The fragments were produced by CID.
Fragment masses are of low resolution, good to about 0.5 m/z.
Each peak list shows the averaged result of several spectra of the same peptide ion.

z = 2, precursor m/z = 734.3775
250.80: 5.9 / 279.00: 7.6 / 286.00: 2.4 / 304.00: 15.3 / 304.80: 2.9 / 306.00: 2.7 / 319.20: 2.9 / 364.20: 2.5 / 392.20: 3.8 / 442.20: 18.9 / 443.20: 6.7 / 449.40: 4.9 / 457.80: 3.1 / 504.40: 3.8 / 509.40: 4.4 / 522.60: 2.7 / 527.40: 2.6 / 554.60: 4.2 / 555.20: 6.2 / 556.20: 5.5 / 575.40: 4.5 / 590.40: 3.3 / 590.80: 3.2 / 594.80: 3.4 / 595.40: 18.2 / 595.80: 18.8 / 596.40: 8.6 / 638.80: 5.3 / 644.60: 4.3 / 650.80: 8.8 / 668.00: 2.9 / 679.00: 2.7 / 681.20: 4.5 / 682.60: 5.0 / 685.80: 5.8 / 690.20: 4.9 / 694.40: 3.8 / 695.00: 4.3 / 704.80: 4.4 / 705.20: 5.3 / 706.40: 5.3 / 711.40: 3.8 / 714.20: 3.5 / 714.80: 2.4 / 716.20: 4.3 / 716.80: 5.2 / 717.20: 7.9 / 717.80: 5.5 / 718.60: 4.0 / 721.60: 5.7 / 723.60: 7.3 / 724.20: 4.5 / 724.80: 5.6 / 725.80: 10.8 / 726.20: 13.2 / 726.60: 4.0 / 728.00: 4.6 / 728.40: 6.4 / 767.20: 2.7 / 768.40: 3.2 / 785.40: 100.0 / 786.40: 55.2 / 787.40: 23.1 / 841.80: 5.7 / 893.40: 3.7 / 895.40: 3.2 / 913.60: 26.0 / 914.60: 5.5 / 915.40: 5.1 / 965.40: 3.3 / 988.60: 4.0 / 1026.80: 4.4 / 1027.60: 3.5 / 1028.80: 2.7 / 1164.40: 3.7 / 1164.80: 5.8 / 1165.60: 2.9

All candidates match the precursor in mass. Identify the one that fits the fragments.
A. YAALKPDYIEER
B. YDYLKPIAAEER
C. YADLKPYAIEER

B, sequence YDYLKPIAAEER.

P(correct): 99%
Matched peaks: [(304.00, "y2"), (575.40, "y5"), (785.40, "y7"), (913.60, "y8"), (595.80, "y10++"), (279.00, "b2"), (442.20, "b3"), (555.20, "b4"), (893.40, "b7"), (768.40, "y7-NH3"), (895.40, "y8-H2O"), (726.20, "parent-NH3++"), (443.20, "b3 13C"), (786.40, "y7 13C"), (914.60, "y8 13C")]